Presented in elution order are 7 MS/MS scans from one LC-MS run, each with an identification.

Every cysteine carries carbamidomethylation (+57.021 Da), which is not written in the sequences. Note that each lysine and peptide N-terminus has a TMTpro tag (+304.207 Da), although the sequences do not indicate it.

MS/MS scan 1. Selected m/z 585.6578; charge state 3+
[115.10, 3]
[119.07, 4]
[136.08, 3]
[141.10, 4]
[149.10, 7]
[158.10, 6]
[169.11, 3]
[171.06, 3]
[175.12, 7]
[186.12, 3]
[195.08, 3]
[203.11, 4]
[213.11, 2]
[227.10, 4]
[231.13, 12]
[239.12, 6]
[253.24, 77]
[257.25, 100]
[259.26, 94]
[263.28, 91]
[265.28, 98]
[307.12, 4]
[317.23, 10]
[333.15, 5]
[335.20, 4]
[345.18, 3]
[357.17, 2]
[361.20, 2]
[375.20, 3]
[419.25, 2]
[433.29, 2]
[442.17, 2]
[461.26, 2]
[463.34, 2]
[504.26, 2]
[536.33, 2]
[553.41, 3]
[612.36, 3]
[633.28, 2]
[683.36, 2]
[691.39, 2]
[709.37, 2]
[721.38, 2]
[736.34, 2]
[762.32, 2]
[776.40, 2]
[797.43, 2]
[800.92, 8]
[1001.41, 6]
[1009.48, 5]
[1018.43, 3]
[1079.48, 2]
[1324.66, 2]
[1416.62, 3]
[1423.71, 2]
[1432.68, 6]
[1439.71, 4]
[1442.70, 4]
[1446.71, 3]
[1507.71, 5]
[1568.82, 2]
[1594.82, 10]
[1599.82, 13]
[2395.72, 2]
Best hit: KQQEEEAER
Certainty: 90%
What each peak is:
* 175.12 = y1
* 375.20 = y3
* 433.29 = b2^2+
* 633.28 = y5
* 762.32 = y6
* 1001.41 = y8-NH3
* 1018.43 = y8

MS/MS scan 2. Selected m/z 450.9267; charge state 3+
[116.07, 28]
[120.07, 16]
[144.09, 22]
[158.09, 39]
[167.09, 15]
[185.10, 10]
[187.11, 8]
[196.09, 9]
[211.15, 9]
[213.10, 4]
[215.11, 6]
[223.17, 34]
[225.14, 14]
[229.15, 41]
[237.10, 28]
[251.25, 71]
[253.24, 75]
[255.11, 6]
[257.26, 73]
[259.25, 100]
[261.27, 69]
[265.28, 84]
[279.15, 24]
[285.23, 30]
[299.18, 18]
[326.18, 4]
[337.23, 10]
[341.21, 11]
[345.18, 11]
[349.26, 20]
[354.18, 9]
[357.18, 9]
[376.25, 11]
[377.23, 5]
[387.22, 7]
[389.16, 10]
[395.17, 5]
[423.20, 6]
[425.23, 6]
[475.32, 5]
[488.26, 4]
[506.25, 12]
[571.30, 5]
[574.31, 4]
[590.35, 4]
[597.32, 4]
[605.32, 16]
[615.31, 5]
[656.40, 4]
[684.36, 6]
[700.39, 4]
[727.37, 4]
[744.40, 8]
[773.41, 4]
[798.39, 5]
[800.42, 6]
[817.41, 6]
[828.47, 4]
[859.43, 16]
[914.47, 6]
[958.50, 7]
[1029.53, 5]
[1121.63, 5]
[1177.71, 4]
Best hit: AVDRVETTR
Certainty: 90%
What each peak is:
* 376.25 = b1
* 475.32 = b2
* 488.26 = y8^2+
* 506.25 = y4
* 590.35 = b3
* 605.32 = y5
* 744.40 = y6-NH3
* 859.43 = y7-NH3
* 958.50 = y8-NH3

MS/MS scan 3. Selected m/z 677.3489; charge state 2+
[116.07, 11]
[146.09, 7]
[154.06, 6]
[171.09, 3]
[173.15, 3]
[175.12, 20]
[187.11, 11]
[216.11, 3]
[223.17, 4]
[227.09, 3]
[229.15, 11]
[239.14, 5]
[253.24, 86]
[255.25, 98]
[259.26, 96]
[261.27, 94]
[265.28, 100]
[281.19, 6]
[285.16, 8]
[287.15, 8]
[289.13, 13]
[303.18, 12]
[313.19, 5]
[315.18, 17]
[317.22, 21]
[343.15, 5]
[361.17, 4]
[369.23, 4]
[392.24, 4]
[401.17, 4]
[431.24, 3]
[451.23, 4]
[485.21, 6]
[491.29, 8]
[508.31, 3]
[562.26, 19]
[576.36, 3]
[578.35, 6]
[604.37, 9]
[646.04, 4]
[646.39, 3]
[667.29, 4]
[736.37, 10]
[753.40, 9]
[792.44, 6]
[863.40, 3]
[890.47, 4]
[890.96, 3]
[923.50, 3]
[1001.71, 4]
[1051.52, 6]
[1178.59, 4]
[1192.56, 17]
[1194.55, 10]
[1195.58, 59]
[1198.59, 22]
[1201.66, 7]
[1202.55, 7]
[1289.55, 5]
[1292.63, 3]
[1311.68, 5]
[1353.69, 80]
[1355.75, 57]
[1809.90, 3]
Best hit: SVSVDSGDQR
Certainty: 90%
What each peak is:
* 175.12 = y1
* 303.18 = y2
* 392.24 = b1
* 401.17 = y3-NH3
* 562.26 = y5
* 578.35 = b3
* 792.44 = b5
* 863.40 = y8
* 1051.52 = b8
* 1353.69 = prec

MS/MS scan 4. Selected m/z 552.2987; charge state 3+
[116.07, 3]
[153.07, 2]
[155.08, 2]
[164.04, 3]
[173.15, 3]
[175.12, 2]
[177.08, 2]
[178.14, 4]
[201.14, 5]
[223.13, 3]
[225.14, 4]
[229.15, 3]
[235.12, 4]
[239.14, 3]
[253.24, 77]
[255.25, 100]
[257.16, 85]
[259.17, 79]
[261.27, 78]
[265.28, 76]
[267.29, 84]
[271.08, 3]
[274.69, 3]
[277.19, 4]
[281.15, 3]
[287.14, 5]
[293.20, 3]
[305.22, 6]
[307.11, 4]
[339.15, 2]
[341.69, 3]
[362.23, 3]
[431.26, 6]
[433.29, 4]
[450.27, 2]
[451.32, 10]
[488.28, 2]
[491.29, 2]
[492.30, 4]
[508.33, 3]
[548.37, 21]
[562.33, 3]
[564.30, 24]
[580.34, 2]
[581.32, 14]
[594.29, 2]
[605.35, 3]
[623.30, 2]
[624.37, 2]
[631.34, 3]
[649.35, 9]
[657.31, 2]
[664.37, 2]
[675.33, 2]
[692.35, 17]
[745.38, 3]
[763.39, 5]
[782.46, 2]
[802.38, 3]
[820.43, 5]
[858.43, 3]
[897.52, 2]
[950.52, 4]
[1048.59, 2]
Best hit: GSDQAGADTPK
Certainty: 90%
What each peak is:
* 274.69 = y2^2+
* 362.23 = b1
* 431.26 = b2-H2O
* 451.32 = y1
* 548.37 = y2
* 564.30 = b3
* 675.33 = b4-NH3
* 692.35 = b4
* 745.38 = b5-H2O
* 763.39 = b5
* 820.43 = b6

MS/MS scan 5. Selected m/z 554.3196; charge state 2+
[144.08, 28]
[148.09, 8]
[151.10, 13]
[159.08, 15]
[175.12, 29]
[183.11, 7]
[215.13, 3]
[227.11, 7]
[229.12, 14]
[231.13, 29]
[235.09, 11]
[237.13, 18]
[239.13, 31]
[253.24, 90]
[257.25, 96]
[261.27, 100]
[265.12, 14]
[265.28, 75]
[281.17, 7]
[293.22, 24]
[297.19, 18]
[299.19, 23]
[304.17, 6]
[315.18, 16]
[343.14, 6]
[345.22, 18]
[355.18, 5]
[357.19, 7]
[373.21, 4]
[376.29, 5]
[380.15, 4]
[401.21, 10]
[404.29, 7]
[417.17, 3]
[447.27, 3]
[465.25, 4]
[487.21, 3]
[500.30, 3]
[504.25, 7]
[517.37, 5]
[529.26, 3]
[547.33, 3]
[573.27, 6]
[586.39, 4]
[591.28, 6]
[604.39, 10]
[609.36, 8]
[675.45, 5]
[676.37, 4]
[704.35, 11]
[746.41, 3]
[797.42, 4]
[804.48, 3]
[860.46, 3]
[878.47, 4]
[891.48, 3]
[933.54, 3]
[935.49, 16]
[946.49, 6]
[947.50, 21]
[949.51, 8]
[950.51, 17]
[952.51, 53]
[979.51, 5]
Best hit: VLSAEER
Certainty: 90%
What each peak is:
* 175.12 = y1
* 304.17 = y2
* 376.29 = a1
* 404.29 = b1
* 487.21 = y4-NH3
* 504.25 = y4
* 517.37 = b2
* 573.27 = y5-H2O
* 586.39 = b3-H2O
* 591.28 = y5
* 604.39 = b3
* 675.45 = b4
* 704.35 = y6
* 804.48 = b5
* 933.54 = b6

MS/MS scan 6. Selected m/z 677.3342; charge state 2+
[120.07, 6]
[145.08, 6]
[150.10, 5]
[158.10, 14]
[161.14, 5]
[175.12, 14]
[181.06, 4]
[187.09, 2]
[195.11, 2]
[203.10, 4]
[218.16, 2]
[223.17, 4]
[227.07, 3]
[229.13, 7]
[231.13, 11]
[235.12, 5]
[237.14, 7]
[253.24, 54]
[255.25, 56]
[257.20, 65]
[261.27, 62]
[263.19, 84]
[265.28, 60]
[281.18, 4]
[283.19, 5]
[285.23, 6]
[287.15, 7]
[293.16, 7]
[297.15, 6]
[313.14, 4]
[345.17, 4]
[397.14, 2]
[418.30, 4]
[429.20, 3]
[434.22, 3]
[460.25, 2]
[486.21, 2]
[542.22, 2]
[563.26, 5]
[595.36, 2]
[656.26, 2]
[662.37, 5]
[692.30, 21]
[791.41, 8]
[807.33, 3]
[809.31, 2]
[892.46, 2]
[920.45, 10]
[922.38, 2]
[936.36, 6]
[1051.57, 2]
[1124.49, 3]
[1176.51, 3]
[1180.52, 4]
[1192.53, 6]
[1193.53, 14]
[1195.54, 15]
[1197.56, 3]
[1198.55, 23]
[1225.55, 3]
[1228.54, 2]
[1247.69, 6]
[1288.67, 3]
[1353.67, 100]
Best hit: IEDEECVR
Certainty: 90%
What each peak is:
* 175.12 = y1
* 418.30 = b1
* 434.22 = y3
* 563.26 = y4
* 662.37 = b3
* 692.30 = y5
* 791.41 = b4
* 807.33 = y6
* 892.46 = a5
* 920.45 = b5
* 936.36 = y7
* 1353.67 = prec

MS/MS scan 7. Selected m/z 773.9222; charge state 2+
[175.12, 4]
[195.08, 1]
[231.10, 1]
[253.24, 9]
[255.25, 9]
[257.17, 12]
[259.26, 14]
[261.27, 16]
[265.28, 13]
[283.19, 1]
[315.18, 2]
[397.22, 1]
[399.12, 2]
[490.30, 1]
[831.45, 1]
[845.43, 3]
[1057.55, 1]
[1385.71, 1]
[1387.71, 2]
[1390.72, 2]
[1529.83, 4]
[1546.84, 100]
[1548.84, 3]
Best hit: ANPEEVTEVVR
Certainty: 90%
What each peak is:
* 175.12 = y1
* 490.30 = b2
* 831.45 = y7
* 845.43 = b5
* 1057.55 = y9
* 1546.84 = prec

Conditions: Material from Cricetulus griseus was analysed. Sample conditions: run type: fraction series; strain: CHO-K1 GS; material: cells; extract: tryptic peptides, high pH reversed-phase fraction; fraction: fraction 1. Proteins were proteolysed with trypsin. Tandem mass spectra were obtained on timsTOF Pro.